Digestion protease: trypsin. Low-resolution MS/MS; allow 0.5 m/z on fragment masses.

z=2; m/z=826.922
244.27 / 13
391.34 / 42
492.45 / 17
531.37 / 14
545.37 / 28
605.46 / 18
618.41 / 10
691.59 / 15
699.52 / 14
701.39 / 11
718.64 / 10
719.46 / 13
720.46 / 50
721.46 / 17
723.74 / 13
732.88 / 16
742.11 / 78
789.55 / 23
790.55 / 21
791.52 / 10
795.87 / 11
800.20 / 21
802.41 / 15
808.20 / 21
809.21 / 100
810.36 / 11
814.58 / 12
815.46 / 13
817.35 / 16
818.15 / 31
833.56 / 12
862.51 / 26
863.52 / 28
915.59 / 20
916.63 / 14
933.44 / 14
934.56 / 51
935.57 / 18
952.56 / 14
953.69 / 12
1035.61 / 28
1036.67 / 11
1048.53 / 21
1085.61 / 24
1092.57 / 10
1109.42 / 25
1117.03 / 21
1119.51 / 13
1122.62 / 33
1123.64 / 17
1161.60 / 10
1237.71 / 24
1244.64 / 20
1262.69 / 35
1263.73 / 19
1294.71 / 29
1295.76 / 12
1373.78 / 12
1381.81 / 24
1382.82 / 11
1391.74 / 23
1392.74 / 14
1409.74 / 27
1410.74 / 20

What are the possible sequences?
GITSGDSTTLDLTFPK
Reliability: near certain, 99%

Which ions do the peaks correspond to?
y2 or a3 = 244.27; y3 = 391.34; y4 = 492.45; b6 = 531.37; y5 = 605.46; b7 = 618.41; y13(2+) = 691.59; b8-H2O = 701.39; b8 = 719.46; y6 = 720.46; y6 isotope = 721.46; y14(2+) = 742.11; b9-H2O = 802.41; parent-H2O(2+) = 818.15; y7 = 833.56; b10-H2O = 915.59; b10-H2O isotope = 916.63; b10 = 933.44; y8 = 934.56; y8 isotope = 935.57; y9 = 1035.61; y9 isotope = 1036.67; b11 = 1048.53; y10 = 1122.62; y10 isotope = 1123.64; b12 = 1161.60; y11 = 1237.71; b13-H2O = 1244.64; b13 = 1262.69; b13 isotope = 1263.73; y12 = 1294.71; y12 isotope = 1295.76; y13 = 1381.81; y13 isotope = 1382.82; b14-H2O = 1391.74; b14-H2O isotope = 1392.74; b14 = 1409.74; b14 isotope = 1410.74

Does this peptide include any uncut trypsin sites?
None.

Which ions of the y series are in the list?
y3, y4, y5, y6, y7, y8, y9, y10, y11, y12, y13 and y14.

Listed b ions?
b6, b7, b8, b10, b11, b12, b13 and b14.